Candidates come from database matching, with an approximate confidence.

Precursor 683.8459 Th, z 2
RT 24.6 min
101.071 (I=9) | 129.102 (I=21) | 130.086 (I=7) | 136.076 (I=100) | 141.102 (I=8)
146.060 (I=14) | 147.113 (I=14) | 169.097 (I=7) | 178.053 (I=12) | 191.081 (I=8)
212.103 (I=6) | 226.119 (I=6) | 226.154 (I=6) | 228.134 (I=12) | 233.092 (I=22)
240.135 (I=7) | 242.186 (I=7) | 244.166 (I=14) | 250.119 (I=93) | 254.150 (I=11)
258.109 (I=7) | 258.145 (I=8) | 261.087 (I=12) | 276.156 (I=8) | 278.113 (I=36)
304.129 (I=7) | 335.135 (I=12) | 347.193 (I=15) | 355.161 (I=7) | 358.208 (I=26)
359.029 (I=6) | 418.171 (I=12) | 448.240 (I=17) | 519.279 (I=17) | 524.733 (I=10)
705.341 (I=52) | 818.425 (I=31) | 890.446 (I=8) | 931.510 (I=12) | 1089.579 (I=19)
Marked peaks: [(147.113, "y1 +K"), (276.156, "y2 +E"), (347.193, "y3 +A"), (448.240, "y4 +T"), (519.279, "y5 +A"), (705.341, "y7 +GE"), (818.425, "y8 +I"), (931.510, "y9 +L"), (1089.579, "y11 +GT"), (278.113, "b2 +NY"), (335.135, "b3 +G"), (129.102, "y1-H2O"), (130.086, "y1-NH3"), (258.145, "y2-H2O"), (261.087, "b2-NH3"), (418.171, "b4-H2O"), (250.119, "a2"), (258.109, "internal GEA"), (136.076, "imm. Y")]
Candidate: NYGTLIGEATAEK
Conf.: 99%
Chemical formula: C59H95N15O22 | Calculated monoisotopic mass: 1365.6776 Da | Intensity explained: 70% | Bonds covered: 10 of 12 | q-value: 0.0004 | Order taken from the database: N1-Y2, G7-E8

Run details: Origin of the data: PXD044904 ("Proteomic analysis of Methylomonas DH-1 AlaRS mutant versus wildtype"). Sampled organism(s): Methylomonas sp. Experimental condition: strain: DH-1; material: cells; medium: nitrate mineral salts medium with 20% methane. Enzymatic digestion was performed using trypsin. Acquired on Q Exactive Plus with HCD.